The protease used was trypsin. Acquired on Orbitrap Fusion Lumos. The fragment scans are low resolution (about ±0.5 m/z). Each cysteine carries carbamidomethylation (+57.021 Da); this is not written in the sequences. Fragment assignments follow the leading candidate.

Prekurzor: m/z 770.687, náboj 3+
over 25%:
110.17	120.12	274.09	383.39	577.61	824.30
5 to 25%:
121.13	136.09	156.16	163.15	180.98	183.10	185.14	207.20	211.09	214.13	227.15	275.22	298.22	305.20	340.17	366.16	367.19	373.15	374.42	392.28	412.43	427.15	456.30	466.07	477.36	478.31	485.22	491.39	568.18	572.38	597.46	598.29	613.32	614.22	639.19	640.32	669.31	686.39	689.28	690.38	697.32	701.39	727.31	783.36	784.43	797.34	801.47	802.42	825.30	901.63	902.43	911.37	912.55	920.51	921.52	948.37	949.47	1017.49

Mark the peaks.
y1 +H = 156.16, y2 +A = 227.15, y4 +EE = 485.22, y5 +E = 614.22, y6 +I = 727.31, y7 +P = 824.30, y8 +S = 911.37, y8++ = 456.30, b6 = 613.32, b8 +TS = 801.47, b9 +F = 948.37, b2-NH3 = 211.09, b7-NH3 = 697.32, a9 = 920.51, b8-H2O or b15-H2O++ = 783.36, immonium H = 110.17, immonium F = 120.12, y7 iso1 = 825.30, b9 iso1 = 949.47

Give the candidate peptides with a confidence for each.
RALASNTSFFSGCSPIEEEAH
How sure: near certain